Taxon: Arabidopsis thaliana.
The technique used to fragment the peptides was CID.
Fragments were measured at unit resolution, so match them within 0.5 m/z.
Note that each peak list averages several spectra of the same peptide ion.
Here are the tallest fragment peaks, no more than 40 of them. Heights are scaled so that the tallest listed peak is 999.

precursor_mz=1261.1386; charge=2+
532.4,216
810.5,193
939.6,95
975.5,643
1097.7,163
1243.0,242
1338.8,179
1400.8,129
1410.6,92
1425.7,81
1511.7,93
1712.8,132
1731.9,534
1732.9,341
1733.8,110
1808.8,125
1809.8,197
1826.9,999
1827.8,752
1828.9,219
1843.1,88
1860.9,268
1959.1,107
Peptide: (itraq8)-NLEEGGAFTNSSAEDMLK(itraq8) (secure, 99%)
PTMs: an iTRAQ 8-plex tag on the N-terminus and an iTRAQ 8-plex tag on K18 | Backbone bonds with an ion: 9 of 17 | Protein's organism: Arabidopsis thaliana | Order not shown by the fragments: N1-L2, G5-A7, F8-S11, M16-K18
Ions assigned: [(1826.9, "b15"), (1827.8, "b15 isotope"), (975.5, "b7"), (1731.9, "y14"), (1732.9, "y14 isotope"), (1860.9, "y15"), (532.4, "b2"), (1809.8, "b15-NH3"), (810.5, "y4"), (1097.7, "y7"), (1808.8, "b15-H2O"), (939.6, "y5"), (1511.7, "b12")]